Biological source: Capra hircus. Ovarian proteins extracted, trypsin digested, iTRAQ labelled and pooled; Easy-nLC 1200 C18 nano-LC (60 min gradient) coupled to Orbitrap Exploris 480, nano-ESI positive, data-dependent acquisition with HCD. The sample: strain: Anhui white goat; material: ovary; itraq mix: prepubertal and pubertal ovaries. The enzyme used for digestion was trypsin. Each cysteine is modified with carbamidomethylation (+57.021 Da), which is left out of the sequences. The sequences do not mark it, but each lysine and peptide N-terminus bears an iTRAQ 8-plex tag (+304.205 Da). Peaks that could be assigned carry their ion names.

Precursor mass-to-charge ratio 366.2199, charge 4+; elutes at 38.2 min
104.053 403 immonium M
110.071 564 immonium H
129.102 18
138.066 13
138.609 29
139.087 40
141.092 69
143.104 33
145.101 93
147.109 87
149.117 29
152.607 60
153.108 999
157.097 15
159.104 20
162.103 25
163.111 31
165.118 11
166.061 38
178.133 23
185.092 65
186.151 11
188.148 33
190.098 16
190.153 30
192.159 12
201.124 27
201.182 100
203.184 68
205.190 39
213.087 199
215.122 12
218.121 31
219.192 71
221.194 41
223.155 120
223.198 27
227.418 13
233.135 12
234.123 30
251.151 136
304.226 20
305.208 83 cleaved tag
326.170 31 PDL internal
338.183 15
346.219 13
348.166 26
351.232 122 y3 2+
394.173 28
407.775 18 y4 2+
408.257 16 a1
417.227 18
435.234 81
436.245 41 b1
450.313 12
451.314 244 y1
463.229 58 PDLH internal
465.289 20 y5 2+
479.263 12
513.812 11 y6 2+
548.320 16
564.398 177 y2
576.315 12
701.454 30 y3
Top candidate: MPDLHLK
Certainty: 99%
Elemental formula: C52[13C]14H112N16[15N]2O16S
Matched intensity: 38%
Cleavages seen: 6 of 6
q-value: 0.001
Protein match: AHNAK nucleoprotein (AHNAK, A0A452EQJ4)
Organism: Capra hircus
Observed mass: 1460.850 Da
Order not fixed by the main ion series: none